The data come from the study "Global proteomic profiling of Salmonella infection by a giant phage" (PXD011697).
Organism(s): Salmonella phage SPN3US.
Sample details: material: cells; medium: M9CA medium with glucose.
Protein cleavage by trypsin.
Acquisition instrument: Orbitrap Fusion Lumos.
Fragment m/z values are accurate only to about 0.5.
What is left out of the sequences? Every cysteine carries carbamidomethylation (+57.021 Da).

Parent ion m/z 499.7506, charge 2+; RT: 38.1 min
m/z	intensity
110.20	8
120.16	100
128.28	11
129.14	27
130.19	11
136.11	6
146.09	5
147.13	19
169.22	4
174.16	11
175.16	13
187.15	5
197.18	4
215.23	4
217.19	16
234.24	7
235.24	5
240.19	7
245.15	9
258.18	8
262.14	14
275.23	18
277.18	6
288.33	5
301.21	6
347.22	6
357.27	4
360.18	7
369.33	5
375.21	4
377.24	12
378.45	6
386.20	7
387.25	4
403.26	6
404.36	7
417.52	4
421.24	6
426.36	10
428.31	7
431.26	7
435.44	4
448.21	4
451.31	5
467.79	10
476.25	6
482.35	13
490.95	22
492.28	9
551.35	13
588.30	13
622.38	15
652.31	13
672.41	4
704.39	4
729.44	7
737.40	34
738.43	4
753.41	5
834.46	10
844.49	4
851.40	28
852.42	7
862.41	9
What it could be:
- FNDAFEKK [confident]
PTMs: none; Chemical formula: C46H67N11O14; Calculated mass: 997.4869 Da; Mass error: -0.2 ppm; Explained intensity: 44%; Neutral mass: 997.487 Da
Peak identities: 129.14 is y1-H2O, 147.13 is y1, 234.24 is a2, 245.15 is b2-NH3, 258.18 is y2-NH3, 262.14 is b2, 275.23 is y2, 360.18 is b3-NH3, 369.33 is y6(2+), 377.24 is b3, 386.20 is y3-H2O, 404.36 is y3, 426.36 is y7(2+), 431.26 is b4-NH3, 448.21 is b4, 490.95 is precursor-H2O(2+), 551.35 is y4, 622.38 is y5, 737.40 is y6, 738.43 is y6+i, 834.46 is y7-NH3 or b7-H2O, 851.40 is y7, 852.42 is b7